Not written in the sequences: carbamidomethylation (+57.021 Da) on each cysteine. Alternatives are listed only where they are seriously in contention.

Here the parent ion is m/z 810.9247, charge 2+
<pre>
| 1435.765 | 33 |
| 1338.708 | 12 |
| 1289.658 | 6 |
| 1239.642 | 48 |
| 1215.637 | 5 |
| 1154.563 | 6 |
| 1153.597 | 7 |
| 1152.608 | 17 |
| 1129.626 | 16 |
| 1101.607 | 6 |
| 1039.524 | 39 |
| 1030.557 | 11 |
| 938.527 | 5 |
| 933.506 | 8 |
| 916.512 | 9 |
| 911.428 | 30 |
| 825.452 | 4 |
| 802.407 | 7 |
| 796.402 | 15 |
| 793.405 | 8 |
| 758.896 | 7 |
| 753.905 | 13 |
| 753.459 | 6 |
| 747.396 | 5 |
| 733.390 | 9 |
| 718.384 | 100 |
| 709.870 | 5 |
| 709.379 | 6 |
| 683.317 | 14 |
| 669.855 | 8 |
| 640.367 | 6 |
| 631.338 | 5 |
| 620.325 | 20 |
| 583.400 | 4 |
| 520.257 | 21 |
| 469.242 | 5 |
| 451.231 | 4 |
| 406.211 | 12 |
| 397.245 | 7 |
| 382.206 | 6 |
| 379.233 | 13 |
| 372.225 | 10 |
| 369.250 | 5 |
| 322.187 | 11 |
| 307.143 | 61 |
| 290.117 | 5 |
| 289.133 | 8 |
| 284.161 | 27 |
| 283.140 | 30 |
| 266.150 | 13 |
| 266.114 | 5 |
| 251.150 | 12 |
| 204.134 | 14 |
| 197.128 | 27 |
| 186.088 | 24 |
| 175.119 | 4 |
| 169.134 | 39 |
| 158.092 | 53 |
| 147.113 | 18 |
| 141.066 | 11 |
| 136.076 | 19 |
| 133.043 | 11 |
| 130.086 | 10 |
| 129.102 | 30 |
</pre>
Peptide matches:
* NAPVSIKDLYNVCK 99%
Mods: only the fixed ones; Formula: C71H117N19O22S; Calculated mass: 1619.8341 Da; Matched intensity: 82%; Bonds covered: 13 of 13; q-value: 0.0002
Peaks accounted for:
y1-H2O 129.10
y1-NH3 130.09
imm(C(cam)) 133.04
imm(Y) 136.08
y1 147.11
a2 158.09
int PV-CO 169.13
b2 186.09
int PV 197.13
b3-NH3 266.11
int PVS-H2O 266.15
b3 283.14
int PVS 284.16
y2-H2O 289.13
y2-NH3 290.12
y2 307.14
b4 382.21
int PVSI 397.25
y3 406.21
b5-H2O 451.23
b5 469.24
y4 520.26
y10++ 620.33
int PVSIKD 640.37
y11++ 669.86
y5 683.32
y12-H2O++ 709.38
y12-NH3++ 709.87
y12++ 718.38
y13++ 753.91
y6 796.40
p-NH3++ 802.41
b8 825.45
y7 911.43
b9 938.53
y8 1039.52
b10 1101.61
y9 1152.61
b11 1215.64
y10 1239.64
y11 1338.71
y12 1435.77

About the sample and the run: Sample conditions: organism: Metallosphaera javensis and Candidatus Micrarchaeota ARM-1; material: whole cells; treatment: co-culture with symbiont ARM-1. The digestion used trypsin. Fragment spectra were generated by HCD and measured on Orbitrap Exploris 480.